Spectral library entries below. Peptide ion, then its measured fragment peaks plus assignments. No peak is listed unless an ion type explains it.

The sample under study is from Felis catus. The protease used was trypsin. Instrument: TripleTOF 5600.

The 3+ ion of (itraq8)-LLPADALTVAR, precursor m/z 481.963
158.096; 482 y1-NH3
175.118; 1000 y1
229.131; 140 y2-NH3
271.177; 218 y5-H2O++
305.211; 388 intact tag
418.293; 600 b1
531.377; 234 b2
559.356; 146 y5
630.394; 154 y6
Assignment confidence: 99%

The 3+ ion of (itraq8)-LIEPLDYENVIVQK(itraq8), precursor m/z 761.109
136.077; 581 immonium Y
305.212; 268 intact tag
418.291; 956 b1
451.314; 624 y1
531.379; 389 b2
562.351; 319 y2-NH3
579.366; 183 y2
660.422; 1000 b3
678.441; 268 y3
791.516; 165 y4
870.570; 106 b5
985.589; 623 b6
1148.639; 108 b7
Assignment confidence: 99%

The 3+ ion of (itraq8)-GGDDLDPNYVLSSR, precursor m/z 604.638
136.077; 245 immonium Y
158.093; 86 y1-NH3
175.120; 155 y1
184.109; 66 int. PN-CO
201.124; 54 int. LS
212.104; 372 int. PN
229.118; 53 int. DL
245.125; 80 y2-NH3
250.120; 59 int. NY-CO
262.151; 50 y2
278.113; 47 int. NY
305.209; 41 intact tag
332.159; 109 y3-NH3
349.184; 184 y3
362.232; 161 b1
375.167; 185 int. PNY
377.182; 57 int. NYV
419.252; 76 b2
445.241; 99 y4-NH3
462.268; 543 y4
474.236; 42 int. PNYV
534.279; 293 b3
543.323; 26 y5-H2O
561.333; 444 y5
631.292; 25 b4-H2O
649.306; 1000 b4
724.397; 383 y6
762.390; 147 b5
821.420; 66 y7-NH3
838.441; 381 y7
849.416; 31 a6
859.416; 27 b6-H2O
877.417; 724 b6
918.461; 127 y8-NH3
935.490; 653 y8
1088.513; 66 b8
Assignment confidence: 99%

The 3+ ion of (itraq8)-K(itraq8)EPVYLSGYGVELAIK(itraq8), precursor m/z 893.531
136.077; 205 immonium Y
197.128; 108 int. PV
305.210; 266 intact tag
451.313; 1000 y1
564.396; 416 y2
613.373; 269 b5++
635.439; 271 y3
669.928; 90 b6++
737.508; 292 b1
748.515; 209 y4
866.552; 370 b2
877.574; 152 y5
963.607; 125 b3
1034.682; 327 a4
1062.669; 352 b4
1197.738; 264 a5
1225.732; 110 b5
1338.830; 72 b6
1407.827; 90 b7-H2O
1425.839; 165 b7
1482.880; 152 b8
1645.939; 96 b9
1702.969; 256 b10
1931.047; 120 b12
Assignment confidence: 99%